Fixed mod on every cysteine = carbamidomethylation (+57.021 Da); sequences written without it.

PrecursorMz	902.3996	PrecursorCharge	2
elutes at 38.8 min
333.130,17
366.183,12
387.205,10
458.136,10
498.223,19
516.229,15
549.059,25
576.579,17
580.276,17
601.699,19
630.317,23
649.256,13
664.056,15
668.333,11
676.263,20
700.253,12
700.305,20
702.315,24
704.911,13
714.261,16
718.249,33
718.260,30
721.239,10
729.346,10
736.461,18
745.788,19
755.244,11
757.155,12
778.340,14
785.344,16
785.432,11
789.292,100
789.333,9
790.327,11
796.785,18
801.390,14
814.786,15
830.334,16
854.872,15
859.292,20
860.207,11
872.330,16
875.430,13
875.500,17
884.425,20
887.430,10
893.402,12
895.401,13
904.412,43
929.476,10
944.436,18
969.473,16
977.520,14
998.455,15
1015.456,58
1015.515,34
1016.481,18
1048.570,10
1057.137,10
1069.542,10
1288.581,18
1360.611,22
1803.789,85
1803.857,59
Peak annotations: 789.292 = y6, 1803.789 = precursor, 1015.456 = y8, 1015.515 = b9, 718.260 = y5, 676.263 = b6, 884.425 = b8-H2O, 498.223 = b5-H2O, 1288.581 = y10, 516.229 = b5, 700.253 = y5-H2O, 893.402 = precursor-H2O++, 387.205 = int CLL, 789.333 = b7
What it could be:
  TVDEACLLLAEY[Phospho]NGR [high]
Calculated monoisotopic mass: 1802.7910 Da | Error: -3.5 ppm | Source protein: Regulation of nuclear pre-mRNA domain-containing protein 1B (RPRD1B, Q9NQG5) | Location: 229-243 | Organism: Homo sapiens | Precursor neutral mass: 1802.785 Da

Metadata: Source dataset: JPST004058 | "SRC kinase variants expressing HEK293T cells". The specimen is from Homo sapiens. The digestion used trypsin.